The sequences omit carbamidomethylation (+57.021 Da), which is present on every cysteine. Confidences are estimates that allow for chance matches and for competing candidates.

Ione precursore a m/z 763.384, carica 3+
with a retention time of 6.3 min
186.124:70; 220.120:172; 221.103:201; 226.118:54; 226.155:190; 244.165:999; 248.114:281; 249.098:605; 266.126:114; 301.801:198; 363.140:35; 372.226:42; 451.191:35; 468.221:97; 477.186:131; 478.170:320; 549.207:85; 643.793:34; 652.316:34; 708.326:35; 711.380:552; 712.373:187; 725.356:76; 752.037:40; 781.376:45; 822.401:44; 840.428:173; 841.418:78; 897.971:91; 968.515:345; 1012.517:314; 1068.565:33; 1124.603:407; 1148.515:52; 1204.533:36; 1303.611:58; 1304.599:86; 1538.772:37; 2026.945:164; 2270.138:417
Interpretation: QHGGDAGKAENVGVKEPQNGAPK (high)
Molecular formula: C95H154N32O34 | Intensity explained: 71% | Cleavages seen: 8 of 22 | Taxon: Sordaria macrospora | Order not shown by the fragments: Q1-H2, G3-A9, E10-V12, G13-V14, P17-N19, G20-A21, P22-K23
Explained peaks:
186.124:70 [int(GK)]; 220.120:172 [unknown]; 221.103:201 [unknown]; 226.118:54 [int(PQ)]; 226.155:190 [y2-H2O+]; 244.165:999 [y2+]; 248.114:281 [b2-H2O+]; 249.098:605 [b2-NH3+]; 266.126:114 [b2+]; 301.801:198 [unknown]; 363.140:35 [b4-NH3+]; 372.226:42 [y4+]; 451.191:35 [unknown]; 468.221:97 [int(PQNGA)]; 477.186:131 [b5-H2O+]; 478.170:320 [b5-NH3+]; 549.207:85 [b6-NH3+]; 643.793:34 [unknown]; 652.316:34 [b14-NH3++]; 708.326:35 [unknown]; 711.380:552 [y7+]; 712.373:187 [unknown]; 725.356:76 [y14-NH3++]; 752.037:40 [unknown]; 781.376:45 [unknown]; 822.401:44 [b9+]; 840.428:173 [y8+]; 841.418:78 [unknown]; 897.971:91 [unknown]; 968.515:345 [y9+]; 1012.517:314 [unknown]; 1068.565:33 [unknown]; 1124.603:407 [y11+]; 1148.515:52 [unknown]; 1204.533:36 [b13-NH3+]; 1303.611:58 [b14-NH3+]; 1304.599:86 [unknown]; 1538.772:37 [unknown]; 2026.945:164 [b21-H2O+]; 2270.138:417 [unknown]

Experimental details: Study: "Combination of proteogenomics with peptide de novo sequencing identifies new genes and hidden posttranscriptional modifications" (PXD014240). The biological source of the sample is Sordaria macrospora. Conditions of this sample: strain: R19027 (wild type); genotype: wild type; genome: PRJNA391581; material: mycelium; time: 7 days; medium: BMM liquid medium; method: trypsin digestion, pH 8. enzyme=trypsin.